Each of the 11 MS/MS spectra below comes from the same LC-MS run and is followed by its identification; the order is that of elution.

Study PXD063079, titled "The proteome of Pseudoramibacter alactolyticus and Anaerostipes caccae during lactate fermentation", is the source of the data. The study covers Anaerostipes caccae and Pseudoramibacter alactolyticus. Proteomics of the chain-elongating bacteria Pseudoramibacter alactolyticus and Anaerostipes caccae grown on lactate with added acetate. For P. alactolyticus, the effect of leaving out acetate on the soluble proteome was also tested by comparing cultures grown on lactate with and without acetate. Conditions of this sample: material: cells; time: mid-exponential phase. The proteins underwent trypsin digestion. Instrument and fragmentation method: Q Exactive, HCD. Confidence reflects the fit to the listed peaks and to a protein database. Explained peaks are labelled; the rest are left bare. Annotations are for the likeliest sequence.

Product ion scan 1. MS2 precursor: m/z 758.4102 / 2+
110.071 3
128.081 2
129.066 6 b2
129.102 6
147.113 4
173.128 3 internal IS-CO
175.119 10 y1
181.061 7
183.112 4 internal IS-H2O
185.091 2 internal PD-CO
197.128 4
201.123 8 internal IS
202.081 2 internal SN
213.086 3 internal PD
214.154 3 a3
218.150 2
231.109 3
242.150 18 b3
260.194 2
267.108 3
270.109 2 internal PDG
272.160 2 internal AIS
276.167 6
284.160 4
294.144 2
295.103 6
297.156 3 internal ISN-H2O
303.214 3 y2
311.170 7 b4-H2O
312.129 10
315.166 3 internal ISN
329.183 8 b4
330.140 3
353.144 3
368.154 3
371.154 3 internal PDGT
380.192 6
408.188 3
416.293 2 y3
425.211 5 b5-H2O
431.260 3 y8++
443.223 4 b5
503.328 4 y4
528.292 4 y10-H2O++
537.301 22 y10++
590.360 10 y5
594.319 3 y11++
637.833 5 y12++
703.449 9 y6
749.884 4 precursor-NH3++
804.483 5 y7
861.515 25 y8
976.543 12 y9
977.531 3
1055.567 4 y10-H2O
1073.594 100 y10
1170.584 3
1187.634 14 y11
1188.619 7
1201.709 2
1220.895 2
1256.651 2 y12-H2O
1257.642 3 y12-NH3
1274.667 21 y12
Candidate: GAISNPDGTISSIKR
Match probability: 99%
Theoretical neutral mass: 1514.8053 Da | Share of listed intensity explained: 78% | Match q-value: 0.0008 | Order not shown by the fragments: G1-A2

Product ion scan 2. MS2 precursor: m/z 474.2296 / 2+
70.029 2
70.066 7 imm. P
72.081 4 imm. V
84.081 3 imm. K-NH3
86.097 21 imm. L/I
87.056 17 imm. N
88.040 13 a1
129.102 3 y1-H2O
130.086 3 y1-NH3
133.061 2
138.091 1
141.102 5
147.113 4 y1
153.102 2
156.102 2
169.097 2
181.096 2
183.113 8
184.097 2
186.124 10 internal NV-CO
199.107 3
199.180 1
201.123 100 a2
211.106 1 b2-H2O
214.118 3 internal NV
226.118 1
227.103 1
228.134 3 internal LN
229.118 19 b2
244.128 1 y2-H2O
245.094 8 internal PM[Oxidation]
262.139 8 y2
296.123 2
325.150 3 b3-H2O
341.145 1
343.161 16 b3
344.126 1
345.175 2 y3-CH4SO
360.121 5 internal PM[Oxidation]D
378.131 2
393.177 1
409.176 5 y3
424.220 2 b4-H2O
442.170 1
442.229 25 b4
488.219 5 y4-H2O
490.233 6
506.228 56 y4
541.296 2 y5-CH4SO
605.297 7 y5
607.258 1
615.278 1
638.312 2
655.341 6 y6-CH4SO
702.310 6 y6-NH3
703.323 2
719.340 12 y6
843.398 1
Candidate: DLNVPM[Oxidation]DK
Match probability: 99%
Theoretical neutral mass: 946.4430 Da | Share of listed intensity explained: 87% | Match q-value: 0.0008 | Order not shown by the fragments: D1-L2

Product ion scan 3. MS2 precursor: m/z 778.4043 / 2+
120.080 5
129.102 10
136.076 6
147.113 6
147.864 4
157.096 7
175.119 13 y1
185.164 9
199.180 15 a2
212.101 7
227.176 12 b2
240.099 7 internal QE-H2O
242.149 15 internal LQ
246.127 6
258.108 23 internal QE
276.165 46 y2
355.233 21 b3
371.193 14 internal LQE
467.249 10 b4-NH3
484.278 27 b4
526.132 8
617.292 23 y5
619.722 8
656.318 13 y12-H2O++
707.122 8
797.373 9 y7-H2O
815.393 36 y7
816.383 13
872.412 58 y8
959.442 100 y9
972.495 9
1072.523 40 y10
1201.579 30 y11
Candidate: ILQELSGPTPEDTR
Match probability: 99%
Theoretical neutral mass: 1554.7890 Da | Share of listed intensity explained: 83% | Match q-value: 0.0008 | Order not shown by the fragments: P8-T9, P10-D12

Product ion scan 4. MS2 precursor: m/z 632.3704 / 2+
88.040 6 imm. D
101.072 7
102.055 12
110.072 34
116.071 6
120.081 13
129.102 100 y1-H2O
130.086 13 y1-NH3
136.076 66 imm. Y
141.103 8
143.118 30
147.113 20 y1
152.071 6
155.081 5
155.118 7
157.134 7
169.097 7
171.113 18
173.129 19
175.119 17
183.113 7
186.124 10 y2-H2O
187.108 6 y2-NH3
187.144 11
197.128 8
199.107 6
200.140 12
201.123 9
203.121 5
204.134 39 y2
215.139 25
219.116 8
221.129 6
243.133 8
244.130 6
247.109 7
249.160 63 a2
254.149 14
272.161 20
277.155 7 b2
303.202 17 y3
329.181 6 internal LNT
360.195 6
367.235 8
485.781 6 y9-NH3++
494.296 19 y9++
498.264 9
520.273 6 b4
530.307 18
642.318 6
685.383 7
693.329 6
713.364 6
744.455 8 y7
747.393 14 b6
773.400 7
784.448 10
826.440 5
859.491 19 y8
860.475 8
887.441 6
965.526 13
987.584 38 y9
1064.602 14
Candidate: YIKDLNTLVGK
Match probability: 99%
Theoretical neutral mass: 1262.7234 Da | Share of listed intensity explained: 49% | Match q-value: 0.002 | Order not shown by the fragments: Y1-I2, L5-N6, T7-L8

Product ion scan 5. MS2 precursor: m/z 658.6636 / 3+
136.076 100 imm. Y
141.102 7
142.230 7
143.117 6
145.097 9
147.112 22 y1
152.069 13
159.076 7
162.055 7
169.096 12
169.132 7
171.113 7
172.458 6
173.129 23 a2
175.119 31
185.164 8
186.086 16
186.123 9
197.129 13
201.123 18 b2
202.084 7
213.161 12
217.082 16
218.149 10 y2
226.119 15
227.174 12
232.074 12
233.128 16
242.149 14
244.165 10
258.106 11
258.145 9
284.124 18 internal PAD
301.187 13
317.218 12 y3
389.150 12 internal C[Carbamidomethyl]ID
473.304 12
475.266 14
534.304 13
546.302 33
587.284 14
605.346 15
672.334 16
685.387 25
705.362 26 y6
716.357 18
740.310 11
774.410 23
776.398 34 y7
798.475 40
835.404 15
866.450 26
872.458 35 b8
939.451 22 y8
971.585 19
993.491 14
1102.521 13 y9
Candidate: TVKPYPADYYAC[Carbamidomethyl]IDVAK
Match probability: 99%
Theoretical neutral mass: 1972.9605 Da | Share of listed intensity explained: 36% | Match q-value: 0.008 | Order not shown by the fragments: T1-V2, K3-D8, C12-D14

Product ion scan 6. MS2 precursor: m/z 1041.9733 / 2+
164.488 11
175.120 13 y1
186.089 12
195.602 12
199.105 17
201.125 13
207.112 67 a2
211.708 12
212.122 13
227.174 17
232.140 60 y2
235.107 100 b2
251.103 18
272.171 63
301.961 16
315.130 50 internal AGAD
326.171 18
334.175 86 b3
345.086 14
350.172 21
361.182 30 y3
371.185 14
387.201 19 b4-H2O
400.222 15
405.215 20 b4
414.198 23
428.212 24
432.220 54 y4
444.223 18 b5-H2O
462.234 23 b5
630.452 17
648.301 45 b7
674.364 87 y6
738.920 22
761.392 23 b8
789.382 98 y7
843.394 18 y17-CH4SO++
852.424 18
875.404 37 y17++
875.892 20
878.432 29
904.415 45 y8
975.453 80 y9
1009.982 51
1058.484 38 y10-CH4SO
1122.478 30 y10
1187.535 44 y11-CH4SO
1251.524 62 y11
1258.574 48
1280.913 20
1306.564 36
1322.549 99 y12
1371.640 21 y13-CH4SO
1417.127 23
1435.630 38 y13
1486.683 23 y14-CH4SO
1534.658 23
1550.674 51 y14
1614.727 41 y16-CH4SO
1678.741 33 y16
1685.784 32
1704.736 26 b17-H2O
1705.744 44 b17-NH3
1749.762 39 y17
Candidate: SFVAGADIAEM[Oxidation]ADDNKAEGR
Match probability: 99%
Theoretical neutral mass: 2081.9324 Da | Share of listed intensity explained: 70% | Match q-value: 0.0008 | Order not shown by the fragments: S1-F2, N15-K16

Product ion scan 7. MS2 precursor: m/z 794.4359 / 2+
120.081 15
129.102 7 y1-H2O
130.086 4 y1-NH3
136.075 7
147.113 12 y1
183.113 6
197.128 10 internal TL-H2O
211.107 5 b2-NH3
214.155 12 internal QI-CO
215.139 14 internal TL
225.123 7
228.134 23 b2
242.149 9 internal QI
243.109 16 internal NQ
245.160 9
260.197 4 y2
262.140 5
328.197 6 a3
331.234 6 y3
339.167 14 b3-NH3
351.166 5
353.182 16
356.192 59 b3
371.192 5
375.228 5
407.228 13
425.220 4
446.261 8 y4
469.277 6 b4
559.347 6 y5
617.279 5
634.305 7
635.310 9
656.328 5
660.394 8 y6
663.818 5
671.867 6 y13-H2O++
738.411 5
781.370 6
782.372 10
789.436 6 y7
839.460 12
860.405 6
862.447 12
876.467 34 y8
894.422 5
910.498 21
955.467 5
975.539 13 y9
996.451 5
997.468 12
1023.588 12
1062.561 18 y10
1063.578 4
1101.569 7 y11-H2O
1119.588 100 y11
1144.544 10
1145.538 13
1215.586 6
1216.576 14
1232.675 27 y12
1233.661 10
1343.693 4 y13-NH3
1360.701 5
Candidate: LNQIGSVSETLDAIK
Match probability: 99%
Theoretical neutral mass: 1586.8516 Da | Share of listed intensity explained: 60% | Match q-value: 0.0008 | Order not shown by the fragments: L1-N2
Further peaks fit a co-eluting peptide: FGGSDTLATSYILSR [z=2] - 738.411 = y6, 839.460 = y7, 910.498 = y8, 1023.588 = y9

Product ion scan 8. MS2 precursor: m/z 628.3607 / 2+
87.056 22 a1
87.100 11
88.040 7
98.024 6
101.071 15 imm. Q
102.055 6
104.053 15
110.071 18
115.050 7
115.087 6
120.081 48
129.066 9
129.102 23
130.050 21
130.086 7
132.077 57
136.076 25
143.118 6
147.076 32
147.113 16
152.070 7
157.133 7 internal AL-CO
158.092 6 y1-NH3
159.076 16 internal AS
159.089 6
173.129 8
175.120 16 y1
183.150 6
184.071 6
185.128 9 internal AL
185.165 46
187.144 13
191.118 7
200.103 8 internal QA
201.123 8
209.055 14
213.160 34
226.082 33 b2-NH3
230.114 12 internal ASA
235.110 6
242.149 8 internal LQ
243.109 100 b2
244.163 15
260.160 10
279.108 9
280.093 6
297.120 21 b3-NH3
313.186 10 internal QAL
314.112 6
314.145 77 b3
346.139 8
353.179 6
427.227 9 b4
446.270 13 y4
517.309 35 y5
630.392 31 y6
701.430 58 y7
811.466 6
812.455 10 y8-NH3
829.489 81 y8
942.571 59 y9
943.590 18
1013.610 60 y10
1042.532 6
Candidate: NQALQAIASALR
Match probability: 99%
Theoretical neutral mass: 1254.7044 Da | Share of listed intensity explained: 56% | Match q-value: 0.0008 | Order not shown by the fragments: N1-Q2, S9-L11

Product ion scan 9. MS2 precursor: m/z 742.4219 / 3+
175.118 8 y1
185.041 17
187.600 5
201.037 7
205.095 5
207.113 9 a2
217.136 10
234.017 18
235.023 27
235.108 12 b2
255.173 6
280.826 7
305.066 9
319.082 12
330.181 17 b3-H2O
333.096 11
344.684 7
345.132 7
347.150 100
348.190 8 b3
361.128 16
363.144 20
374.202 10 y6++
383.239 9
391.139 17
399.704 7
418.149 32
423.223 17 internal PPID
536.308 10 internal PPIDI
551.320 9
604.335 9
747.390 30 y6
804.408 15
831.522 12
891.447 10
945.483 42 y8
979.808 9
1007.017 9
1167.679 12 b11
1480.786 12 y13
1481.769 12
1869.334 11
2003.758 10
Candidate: FSILGVKPPIDIPTPWAFAR
Match probability: 90%
Theoretical neutral mass: 2224.2408 Da | Share of listed intensity explained: 29% | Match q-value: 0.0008 | Order not shown by the fragments: F1-S2, L4-K7, P8-D11, P13-T14, P15-A19

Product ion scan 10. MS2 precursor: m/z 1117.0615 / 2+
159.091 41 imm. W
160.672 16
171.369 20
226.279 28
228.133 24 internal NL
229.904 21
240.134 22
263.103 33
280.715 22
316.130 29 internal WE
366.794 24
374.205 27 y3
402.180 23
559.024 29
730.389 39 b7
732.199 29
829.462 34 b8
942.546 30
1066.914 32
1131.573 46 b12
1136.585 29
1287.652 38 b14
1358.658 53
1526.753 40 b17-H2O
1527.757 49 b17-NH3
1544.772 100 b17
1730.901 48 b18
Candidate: KGLASLC[Carbamidomethyl]VGGGMGVASVWENLQ
Match probability: 90%
Theoretical neutral mass: 2232.1031 Da | Share of listed intensity explained: 56% | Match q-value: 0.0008 | Order not shown by the fragments: K1-C7, G9-M12, G13-V14, A15-V17, N20-Q22

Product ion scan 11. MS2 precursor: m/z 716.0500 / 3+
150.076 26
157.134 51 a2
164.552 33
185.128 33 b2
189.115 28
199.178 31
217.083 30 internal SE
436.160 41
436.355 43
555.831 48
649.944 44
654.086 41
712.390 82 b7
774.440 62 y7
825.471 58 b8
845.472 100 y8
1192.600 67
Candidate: LAEGIVELISEM[Oxidation]ANDSVVIK
Match probability: 90%
Theoretical neutral mass: 2145.1239 Da | Share of listed intensity explained: 51% | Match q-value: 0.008 | Order not shown by the fragments: L1-A2, E3-E7, I9-M12, N14-K20